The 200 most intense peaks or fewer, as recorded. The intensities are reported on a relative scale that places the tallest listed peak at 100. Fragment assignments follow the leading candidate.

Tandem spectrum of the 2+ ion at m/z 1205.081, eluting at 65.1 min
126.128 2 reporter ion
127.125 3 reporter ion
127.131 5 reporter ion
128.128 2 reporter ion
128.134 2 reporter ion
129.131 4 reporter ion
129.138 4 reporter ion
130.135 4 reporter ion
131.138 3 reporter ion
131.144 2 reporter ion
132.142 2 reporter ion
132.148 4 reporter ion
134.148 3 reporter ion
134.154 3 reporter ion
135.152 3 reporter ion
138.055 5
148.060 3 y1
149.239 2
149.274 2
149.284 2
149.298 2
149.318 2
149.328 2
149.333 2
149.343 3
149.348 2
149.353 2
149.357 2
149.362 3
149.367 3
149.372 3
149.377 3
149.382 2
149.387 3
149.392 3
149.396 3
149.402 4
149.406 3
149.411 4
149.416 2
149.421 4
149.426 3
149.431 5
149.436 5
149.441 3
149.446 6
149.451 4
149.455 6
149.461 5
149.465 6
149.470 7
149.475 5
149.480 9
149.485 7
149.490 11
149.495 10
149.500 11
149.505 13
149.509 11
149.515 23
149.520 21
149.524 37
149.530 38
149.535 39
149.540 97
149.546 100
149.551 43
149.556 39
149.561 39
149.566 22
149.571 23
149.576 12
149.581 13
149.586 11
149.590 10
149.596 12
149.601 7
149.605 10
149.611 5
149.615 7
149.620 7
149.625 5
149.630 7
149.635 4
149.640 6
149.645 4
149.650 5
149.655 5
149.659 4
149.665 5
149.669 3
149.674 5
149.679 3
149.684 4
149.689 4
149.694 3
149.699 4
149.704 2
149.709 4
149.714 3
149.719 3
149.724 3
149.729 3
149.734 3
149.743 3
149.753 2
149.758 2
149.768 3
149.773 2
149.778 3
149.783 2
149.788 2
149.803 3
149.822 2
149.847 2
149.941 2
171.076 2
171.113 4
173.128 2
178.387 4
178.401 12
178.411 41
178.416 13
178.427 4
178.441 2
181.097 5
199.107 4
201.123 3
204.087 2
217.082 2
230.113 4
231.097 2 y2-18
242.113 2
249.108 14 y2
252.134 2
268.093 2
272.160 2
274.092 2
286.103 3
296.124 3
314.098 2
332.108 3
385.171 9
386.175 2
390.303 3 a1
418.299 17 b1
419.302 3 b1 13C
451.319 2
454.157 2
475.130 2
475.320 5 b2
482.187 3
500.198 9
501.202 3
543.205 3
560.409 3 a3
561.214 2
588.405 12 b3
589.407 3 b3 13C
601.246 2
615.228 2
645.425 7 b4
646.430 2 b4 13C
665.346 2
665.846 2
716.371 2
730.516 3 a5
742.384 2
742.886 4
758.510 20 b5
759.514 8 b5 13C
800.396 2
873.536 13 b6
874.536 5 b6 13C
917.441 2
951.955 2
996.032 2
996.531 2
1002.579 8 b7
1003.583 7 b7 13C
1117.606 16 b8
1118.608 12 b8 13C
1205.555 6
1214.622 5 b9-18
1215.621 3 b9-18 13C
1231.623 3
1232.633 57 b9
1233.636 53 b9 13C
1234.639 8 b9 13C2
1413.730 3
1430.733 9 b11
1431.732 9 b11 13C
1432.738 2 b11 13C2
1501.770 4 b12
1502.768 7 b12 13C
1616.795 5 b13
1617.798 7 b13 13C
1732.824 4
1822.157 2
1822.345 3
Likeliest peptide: (+304.21)-LGLGIDEDDPTADDTSAAVTE (99%)
Modifications: a TMTpro tag on the N-terminus | Elemental formula: C94[13C]7H162N22[15N]2O43 | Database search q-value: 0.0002 | From protein: Heat shock protein HSP 90-alpha (HSP90AA1, P07900) | Species: Homo sapiens

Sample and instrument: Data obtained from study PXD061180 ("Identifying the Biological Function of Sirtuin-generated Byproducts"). The analysed material came from Homo sapiens. The sample: strain: HCT116; material: cell lysate; extract: soluble fraction after 48-58 °C heat gradient; multiplexed treatments: water control, O-acetyl-ADP-ribose, ADP-ribose, nicotinamide, NAD, AMP (1 mM each). Digested with trypsin. Spectra were recorded on Orbitrap Fusion Lumos using HCD fragmentation.